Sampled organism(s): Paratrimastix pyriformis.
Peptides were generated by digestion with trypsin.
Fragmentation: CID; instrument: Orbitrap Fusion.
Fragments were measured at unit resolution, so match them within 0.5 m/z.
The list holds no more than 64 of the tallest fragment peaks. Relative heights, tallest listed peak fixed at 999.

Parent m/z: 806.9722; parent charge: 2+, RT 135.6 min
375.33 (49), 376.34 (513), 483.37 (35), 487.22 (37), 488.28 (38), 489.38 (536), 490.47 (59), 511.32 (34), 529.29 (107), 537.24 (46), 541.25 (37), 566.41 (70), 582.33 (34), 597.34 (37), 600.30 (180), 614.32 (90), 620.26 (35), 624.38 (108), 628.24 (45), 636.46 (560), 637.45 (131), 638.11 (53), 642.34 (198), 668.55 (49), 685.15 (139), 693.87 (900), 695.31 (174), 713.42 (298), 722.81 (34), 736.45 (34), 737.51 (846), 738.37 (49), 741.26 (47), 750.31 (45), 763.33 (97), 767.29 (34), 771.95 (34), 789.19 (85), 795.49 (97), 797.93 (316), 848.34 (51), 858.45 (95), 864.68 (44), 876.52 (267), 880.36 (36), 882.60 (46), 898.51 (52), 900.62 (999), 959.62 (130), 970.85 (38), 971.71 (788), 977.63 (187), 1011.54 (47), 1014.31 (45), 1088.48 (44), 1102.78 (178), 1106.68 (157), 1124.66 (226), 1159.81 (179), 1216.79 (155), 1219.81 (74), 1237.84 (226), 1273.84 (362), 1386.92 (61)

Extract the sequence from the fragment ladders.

With a charge of 2+, the precursor at m/z 806.9722 amounts to 1611.930 Da as a neutral molecule.

Start at 19.018 (water plus a proton) and follow the y series from the C-terminus:
y1 376.34: +357.32 = K(+229.16)
y2 489.38: +113.04 = L/I
y3 636.46: +147.08 = F
y4 737.51: +101.05 = T
y5 900.62: +163.11 = Y
y6 971.71: +71.09 = A
y7 1102.78: +131.07 = M
y8 1159.81: +57.03 = G
y9 1216.79: +56.98 = G
y10 1273.84: +57.05 = G
y11 1386.92: +113.08 = L/I
The whole peptide (MH+) lies 226.02 above the last y ion, matching a gap that fits E + P, or L/I + L/I (order open)

With a proton (1.007) as the starting point, the b ladder from the N-terminus reads:
b? 511.32: +510.31 = a gap of unknown composition
b? 642.34: +131.02 = M
b? 713.42: +71.08 = A
b? 876.52: +163.10 = Y
b? 977.63: +101.11 = T
b? 1124.66: +147.03 = F
b? 1237.84: +113.18 = L/I
From the last b ion to the whole peptide (MH+, less water): 357.09 = K(+229.16)

So far the sequence reads {226.02}LGGGMAYTFLK(tmt), with masses in place of the unread parts. Any L could be I.

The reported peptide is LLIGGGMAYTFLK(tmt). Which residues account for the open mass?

226.02 = LL (calculated 226.168)
Peptide mass: 1611.926 Da (calculated).

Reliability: confident
Matched peaks:
y_1 376.34
a_6 483.37
y_2 489.38
y_2 13C 490.47
b_6 511.32
b_7-H2O 624.38
y_3 636.46
y_3 13C 637.45
b_7 642.34
y_11-H2O++ 685.15
y_11++ 693.87
b_8-H2O 695.31
b_8 713.42
y_4 737.51
y_4 13C 738.37
precursor-H2O++ 797.93
b_9-H2O 858.45
b_9 876.52
y_5-H2O 882.60
y_5 900.62
b_10-H2O 959.62
y_6 971.71
b_10 977.63
y_7 1102.78
b_11-H2O 1106.68
b_11 1124.66
y_8 1159.81
y_9 1216.79
b_12-H2O 1219.81
b_12 1237.84
y_10 1273.84
y_11 1386.92